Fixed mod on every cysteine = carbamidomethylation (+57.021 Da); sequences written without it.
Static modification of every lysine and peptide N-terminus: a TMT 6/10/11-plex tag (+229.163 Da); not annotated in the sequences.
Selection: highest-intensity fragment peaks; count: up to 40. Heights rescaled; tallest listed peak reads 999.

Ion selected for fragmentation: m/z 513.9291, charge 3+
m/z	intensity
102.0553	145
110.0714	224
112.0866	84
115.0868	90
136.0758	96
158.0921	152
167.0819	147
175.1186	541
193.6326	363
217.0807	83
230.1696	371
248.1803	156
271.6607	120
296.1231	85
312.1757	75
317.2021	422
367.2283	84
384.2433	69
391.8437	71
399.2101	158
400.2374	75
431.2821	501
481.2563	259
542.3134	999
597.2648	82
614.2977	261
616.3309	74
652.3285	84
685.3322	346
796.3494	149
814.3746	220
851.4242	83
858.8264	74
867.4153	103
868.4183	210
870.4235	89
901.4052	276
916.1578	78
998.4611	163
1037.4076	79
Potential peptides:
1. SPQPSEATNSHR (prob. 0.99)
Formula: C60[13C]4H103N20[15N]O23
Theoretical neutral mass: 1538.7640 Da
Matched intensity: 59%
From protein: Coiled-coil domain containing 50 (CCDC50, A0A8V0YN26)
Protein's organism: Gallus gallus
Precursor neutral mass: 1538.765 Da
Residues the ladder does not order: P2-Q3, T8-N9
Interpreted peaks: 175.1186 (y1 +R), 312.1757 (y2 +H), 399.2101 (y3 +S), 614.2977 (y5 +TN), 685.3322 (y6 +A), 814.3746 (y7 +E), 901.4052 (y8 +S), 998.4611 (y9 +P), 317.2021 (b1 +S), 542.3134 (b3 +PQ), 158.0921 (y1-NH3), 597.2648 (y5-NH3), 217.0807 (int. SE), 102.0553 (immonium E), 110.0714 (immonium H), 112.0866 (immonium R-NH3), 230.1696 (intact tag)

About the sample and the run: Species sampled: Gallus gallus. The protein sample was treated with trypsin for digestion. These are HCD spectra acquired on Q Exactive Plus.